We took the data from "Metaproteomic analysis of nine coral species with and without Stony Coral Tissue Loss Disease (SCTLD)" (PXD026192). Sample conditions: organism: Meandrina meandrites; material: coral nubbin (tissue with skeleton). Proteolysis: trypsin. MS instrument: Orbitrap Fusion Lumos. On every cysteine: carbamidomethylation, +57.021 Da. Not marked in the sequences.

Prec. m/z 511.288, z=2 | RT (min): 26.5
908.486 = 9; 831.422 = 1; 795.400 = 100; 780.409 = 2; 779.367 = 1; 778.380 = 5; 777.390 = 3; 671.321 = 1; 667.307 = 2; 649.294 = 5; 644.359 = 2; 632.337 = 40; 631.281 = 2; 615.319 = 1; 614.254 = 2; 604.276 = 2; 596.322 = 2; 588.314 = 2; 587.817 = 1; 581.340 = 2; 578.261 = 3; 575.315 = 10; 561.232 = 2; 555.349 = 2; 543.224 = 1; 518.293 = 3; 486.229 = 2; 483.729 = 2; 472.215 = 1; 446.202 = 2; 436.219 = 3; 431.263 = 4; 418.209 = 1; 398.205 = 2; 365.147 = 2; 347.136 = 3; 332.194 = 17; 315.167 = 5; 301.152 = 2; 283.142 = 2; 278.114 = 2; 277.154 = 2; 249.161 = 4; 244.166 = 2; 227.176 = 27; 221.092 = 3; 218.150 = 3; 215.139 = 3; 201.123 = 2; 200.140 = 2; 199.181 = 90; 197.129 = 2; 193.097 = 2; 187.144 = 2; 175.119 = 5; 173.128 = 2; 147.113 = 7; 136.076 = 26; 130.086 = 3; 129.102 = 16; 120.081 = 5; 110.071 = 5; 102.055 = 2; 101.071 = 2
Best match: IIYGGSVNAK
Estimated probability: 99%
Alternatives: none
Matched intensity: 83%; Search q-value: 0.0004
Fragment matches: y1 at 147.113; y2 at 218.150; y3 at 332.194; y4 at 431.263; y5 at 518.293; y6 at 575.315; y7 at 632.337; y8 at 795.400; y8++ at 398.205; y9 at 908.486; b2 at 227.176; y1-H2O at 129.102; y1-NH3 at 130.086; y2-H2O at 200.140; y2-NH3 at 201.123; y3-NH3 at 315.167; y8-H2O at 777.390; y8-NH3 at 778.380; a2 at 199.181; int(YG-CO) at 193.097; int(YG) at 221.092; int(IY-CO) at 249.161; int(IY) at 277.154; int(YGG) at 278.114; int(SVN-H2O) at 283.142; int(SVN) at 301.152; int(YGGS) at 365.147; immonium Y at 136.076